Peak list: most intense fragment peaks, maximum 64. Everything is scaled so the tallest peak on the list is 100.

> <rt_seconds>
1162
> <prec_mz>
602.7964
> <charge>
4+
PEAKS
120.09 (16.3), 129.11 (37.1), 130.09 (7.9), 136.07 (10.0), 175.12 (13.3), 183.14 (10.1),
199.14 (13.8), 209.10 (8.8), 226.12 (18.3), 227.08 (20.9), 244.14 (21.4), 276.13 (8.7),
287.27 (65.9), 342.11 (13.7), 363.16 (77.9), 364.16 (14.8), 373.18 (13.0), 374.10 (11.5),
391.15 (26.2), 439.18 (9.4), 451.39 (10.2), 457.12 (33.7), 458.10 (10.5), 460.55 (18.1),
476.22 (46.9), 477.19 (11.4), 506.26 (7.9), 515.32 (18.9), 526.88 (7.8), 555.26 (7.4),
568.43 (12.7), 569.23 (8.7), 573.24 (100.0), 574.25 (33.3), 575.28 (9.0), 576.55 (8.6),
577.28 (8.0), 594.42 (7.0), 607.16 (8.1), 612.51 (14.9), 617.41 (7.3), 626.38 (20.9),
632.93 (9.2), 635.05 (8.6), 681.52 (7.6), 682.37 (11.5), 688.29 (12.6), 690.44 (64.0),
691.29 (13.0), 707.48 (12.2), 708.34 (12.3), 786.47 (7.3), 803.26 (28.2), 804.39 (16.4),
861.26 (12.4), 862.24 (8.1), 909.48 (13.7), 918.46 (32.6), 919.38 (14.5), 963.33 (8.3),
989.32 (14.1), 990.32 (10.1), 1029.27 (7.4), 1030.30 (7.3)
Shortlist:
1. DKFPNYLHHVQPEDDPLSTR (0.99)
Formula: C107H158N30O34 | Monoisotopic mass: 2407.1557 Da | Precursor error: +0.3 ppm | Intensity explained: 61% | Bonds covered: 10 of 19 | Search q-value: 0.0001 | Precursor neutral mass: 2407.156 Da
Annotated peaks: y1 = 175.12 | y2 = 276.13 | y3 = 363.16 | y4 = 476.22 | y5 = 573.24 | y5++ = 287.27 | y6 = 688.29 | y9++ = 515.32 | b2 = 244.14 | b3 = 391.15 | b10++ = 626.38 | b11++ = 690.44 | b15++ = 918.46 | y5-H2O = 555.26 | b2-H2O = 226.12 | b2-NH3 = 227.08 | b3-H2O = 373.18 | b10-H2O++ = 617.41 | b11-H2O++ = 681.52 | b15-H2O++ = 909.48 | y7 or b13++ = 803.26 | immonium F = 120.09 | immonium Y = 136.07 | y3 isotope = 364.16 | y4 isotope = 477.19 | y5 isotope = 574.25

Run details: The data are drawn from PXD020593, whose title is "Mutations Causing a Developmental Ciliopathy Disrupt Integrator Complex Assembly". Organisms in this study: Drosophila melanogaster and Homo sapiens. Recorded for this sample: strain: S2. Enzymatic digestion was performed using trypsin. Tandem mass spectra were obtained on Orbitrap Fusion. Low-resolution MS/MS; allow 0.5 m/z on fragment masses.